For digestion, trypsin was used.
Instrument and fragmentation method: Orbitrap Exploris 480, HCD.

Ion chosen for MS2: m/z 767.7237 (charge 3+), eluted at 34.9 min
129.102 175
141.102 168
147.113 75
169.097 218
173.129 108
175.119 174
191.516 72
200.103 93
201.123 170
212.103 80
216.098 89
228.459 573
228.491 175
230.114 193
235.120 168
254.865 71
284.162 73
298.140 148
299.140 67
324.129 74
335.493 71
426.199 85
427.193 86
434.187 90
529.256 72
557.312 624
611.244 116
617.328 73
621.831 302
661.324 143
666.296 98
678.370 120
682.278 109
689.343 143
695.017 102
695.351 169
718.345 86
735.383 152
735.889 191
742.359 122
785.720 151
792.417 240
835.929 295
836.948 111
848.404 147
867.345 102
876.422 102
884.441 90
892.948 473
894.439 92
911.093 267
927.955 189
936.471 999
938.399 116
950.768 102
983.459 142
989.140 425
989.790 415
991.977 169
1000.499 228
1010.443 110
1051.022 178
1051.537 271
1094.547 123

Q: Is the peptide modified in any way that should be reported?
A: Negative.

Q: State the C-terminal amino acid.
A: Arginine [R].

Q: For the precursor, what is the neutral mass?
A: Evaluating 3 × (m/z − 1.00728) gives 2300.149 Da.

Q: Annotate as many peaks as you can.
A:
141.102: int PA-CO
169.097: int PA
173.129: a2
175.119: y1
201.123: b2
212.103: int TQ-H2O
216.098: int QS
230.114: int TQ
284.162: b3-H2O
298.140: int EPA
557.312: y12 2+
617.328: y7
621.831: y13 2+
678.370: y14 2+
718.345: b7
735.383: y15 2+
735.889: y15 2+ 13C
792.417: y16 2+
835.929: y17 2+
884.441: y18-NH3 2+
892.948: y18 2+
927.955: y19-NH3 2+
936.471: y19 2+
991.977: y20-NH3 2+
1000.499: y20 2+
1051.022: y21 2+
1094.547: y22 2+

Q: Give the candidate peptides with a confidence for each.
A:
#1 LSTQSNSNNIEPARTAGGSGLAR | firm, 99%

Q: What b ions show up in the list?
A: b2 and b7.

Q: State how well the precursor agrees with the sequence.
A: Computed m/z 767.7229, giving +1.0 ppm error.